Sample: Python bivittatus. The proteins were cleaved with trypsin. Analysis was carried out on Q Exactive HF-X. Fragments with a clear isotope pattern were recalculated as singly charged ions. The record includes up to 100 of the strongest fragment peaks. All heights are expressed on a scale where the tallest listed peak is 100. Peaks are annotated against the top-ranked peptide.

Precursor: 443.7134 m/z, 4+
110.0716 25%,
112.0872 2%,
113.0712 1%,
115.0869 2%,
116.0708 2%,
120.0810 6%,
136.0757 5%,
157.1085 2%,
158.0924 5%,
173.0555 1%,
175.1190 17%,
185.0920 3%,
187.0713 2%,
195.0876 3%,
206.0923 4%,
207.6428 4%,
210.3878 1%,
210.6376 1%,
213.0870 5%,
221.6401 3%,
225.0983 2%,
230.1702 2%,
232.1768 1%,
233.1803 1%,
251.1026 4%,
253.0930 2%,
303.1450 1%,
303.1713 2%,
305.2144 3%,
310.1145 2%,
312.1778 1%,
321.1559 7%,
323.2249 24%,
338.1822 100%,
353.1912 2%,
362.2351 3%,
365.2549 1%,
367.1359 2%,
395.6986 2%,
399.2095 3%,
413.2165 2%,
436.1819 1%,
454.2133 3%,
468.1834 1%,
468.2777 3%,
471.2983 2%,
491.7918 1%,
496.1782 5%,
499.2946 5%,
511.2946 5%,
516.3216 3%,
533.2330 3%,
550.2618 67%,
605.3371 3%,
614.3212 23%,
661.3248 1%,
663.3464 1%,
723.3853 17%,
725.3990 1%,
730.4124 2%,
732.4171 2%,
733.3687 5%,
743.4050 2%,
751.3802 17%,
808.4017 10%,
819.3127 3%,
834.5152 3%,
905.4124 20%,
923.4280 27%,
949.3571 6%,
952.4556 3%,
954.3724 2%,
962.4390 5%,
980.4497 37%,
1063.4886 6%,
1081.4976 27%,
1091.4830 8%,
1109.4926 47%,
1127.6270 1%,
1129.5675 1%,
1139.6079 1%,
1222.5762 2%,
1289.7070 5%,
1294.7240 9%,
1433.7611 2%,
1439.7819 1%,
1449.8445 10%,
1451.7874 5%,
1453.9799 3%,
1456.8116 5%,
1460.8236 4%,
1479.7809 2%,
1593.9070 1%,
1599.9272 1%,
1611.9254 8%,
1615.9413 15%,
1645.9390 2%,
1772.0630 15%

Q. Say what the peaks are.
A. 110.07 = H immonium, 112.09 = R-NH3 immonium, 136.08 = Y immonium, 157.11 = y1-H2O, 158.09 = y1-NH3, 173.06 = int(GN[Deamidated]), 175.12 = y1, 185.09 = int(PD-CO), 187.07 = int(GE), 195.09 = int(HG), 213.09 = int(PD), 225.10 = int(HD-CO), 253.09 = int(HD), 305.21 = cleaved tag, 310.11 = int(DHG), 321.16 = y2-NH3, 338.18 = y2, 362.24 = b1, 367.14 = int(HGN[Deamidated]G), 395.70 = b5-H2O++, 436.18 = y3-NH3, 471.30 = a2, 499.29 = b2, 533.23 = y4-NH3, 550.26 = y4, 614.32 = b3, 663.35 = y5, 723.39 = a4, 733.37 = b4-H2O, 751.38 = b4, 808.40 = b5, 905.41 = b6-H2O, 923.43 = b6, 952.46 = a7, 962.44 = b7-H2O, 980.45 = b7, 1081.50 = a8, 1091.48 = b8-H2O, 1109.49 = b8, 1222.58 = b9

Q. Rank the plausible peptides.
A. [TMTpro]-GHDHGN[Deamidated]GELPDYR 98%

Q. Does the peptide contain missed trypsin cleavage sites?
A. The peptide contains none.

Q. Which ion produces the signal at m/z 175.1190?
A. m/z 175.1190: y1, the last residue (R), charge 1+.

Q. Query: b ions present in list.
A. b1, b2, b3, b4, b5, b6, b7, b8 and b9.

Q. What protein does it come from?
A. NADH dehydrogenase [ubiquinone] 1 beta subcomplex subunit 3 (NDUFB3, A0A9F2KVY0), residues 2 to 14.